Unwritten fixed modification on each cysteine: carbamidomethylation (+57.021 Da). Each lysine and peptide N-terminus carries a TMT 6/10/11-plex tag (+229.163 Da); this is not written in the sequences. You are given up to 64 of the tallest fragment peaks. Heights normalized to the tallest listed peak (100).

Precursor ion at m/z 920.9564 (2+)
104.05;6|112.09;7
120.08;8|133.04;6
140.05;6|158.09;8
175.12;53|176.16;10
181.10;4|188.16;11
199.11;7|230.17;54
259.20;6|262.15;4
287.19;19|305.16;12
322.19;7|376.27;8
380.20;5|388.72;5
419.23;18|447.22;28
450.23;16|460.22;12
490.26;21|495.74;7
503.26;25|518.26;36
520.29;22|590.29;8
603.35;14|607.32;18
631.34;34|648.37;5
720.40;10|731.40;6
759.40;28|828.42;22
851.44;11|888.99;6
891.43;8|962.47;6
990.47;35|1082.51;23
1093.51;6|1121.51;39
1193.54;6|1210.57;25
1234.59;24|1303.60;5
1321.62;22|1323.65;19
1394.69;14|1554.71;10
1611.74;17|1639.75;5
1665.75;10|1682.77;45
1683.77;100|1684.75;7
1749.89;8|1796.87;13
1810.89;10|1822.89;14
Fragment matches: [(230.17, "tag ion"), (175.12, "y1"), (1121.51, "b8"), (518.26, "b3"), (990.47, "b7"), (631.34, "b4"), (759.40, "b5"), (447.22, "b2"), (1210.57, "y10"), (503.26, "y4-NH3"), (1234.59, "b9"), (1082.51, "y9"), (520.29, "y4"), (1321.62, "b10"), (490.26, "a3"), (1323.65, "y11"), (287.19, "b1"), (607.32, "y5"), (419.23, "a2"), (1394.69, "y12"), (603.35, "a4"), (305.16, "y2-NH3"), (851.44, "y7"), (720.40, "y6"), (1554.71, "y13"), (120.08, "imm. F"), (158.09, "y1-NH3"), (590.29, "y5-NH3"), (322.19, "y2"), (112.09, "imm. R-NH3"), (199.11, "PT internal"), (104.05, "imm. M"), (1093.51, "a8"), (731.40, "a5"), (259.20, "a1"), (1193.54, "y10-NH3"), (133.04, "imm. C(cam)"), (962.47, "a7"), (1303.60, "b10-H2O"), (181.10, "PT-H2O internal")]
Plausible peptides:
1. GCALQCAMLSPTFR - very high, 99%
PTMs: only the fixed ones
Calculated monoisotopic mass: 1839.8997 Da
Backbone bonds with an ion: 11 of 13
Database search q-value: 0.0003
From protein: Uncharacterized protein (NEMVEDRAFT_v1g233881, A7RFJ9)
Species: Nematostella vectensis

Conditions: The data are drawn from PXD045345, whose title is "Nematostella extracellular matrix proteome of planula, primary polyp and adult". Species sampled: Nematostella vectensis. Experimental condition: material: decellularized mesoglea (extracellular matrix). The digestion used trypsin. These spectra were measured on Q Exactive.